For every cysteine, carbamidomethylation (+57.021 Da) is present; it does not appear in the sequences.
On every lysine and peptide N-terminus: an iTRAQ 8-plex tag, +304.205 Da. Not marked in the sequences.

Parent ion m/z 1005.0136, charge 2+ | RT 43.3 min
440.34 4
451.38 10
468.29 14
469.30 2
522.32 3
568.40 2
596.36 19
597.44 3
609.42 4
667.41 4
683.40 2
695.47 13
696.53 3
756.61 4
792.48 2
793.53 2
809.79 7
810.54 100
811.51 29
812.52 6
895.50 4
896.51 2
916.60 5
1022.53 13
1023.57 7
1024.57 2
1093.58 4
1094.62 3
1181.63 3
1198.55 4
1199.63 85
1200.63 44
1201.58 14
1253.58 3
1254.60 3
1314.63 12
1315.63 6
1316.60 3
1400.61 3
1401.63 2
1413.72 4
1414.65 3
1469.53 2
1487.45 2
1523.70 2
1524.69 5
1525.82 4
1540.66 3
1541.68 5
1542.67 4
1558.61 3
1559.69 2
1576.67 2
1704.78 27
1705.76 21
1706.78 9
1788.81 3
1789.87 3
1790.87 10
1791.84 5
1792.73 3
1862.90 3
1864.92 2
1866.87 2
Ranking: {"YQVDPDACFSAK": "near certain"}
Mods: only the fixed ones | Molecular formula: C75[13C]14H137N21[15N]2O27S | Calculated mass: 2008.0185 Da | Mass error: -2.9 ppm | Intensity explained: 76% | Neutral mass: 2008.013 Da
Peak annotations:
ion	m/z
y1	451.38
y2	522.32
y3	609.42
y4	756.61
y5	916.60
y8	1199.63
y9	1314.63
y10	1413.72
b1	468.29
b2	596.36
b3	695.47
b4	810.54
b6	1022.53
b7	1093.58
b8	1253.58
b9	1400.61
b11	1558.61
y8-H2O	1181.63
y11-H2O	1523.70
y11-NH3	1524.69
b4-H2O	792.48
b11-H2O	1540.66
b11-NH3	1541.68
a1	440.34
a2	568.40
a3	667.41
b1 M+1	469.30
b2 M+1	597.44
b3 M+1	696.53
b4 M+1	811.51
b6 M+1	1023.57
b7 M+1	1094.62
y8 M+1	1200.63
y9 M+1	1315.63
b9 M+1	1401.63
y10 M+1	1414.65
y11-NH3 M+1	1525.82
b11-NH3 M+1	1542.67
b11 M+1	1559.69

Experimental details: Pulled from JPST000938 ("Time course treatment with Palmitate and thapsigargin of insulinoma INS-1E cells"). Species: Rattus rattus. Enzyme: trypsin. MS/MS on LTQ Orbitrap Velos, fragmentation by CID. Fragment masses are of low resolution, good to about 0.5 m/z.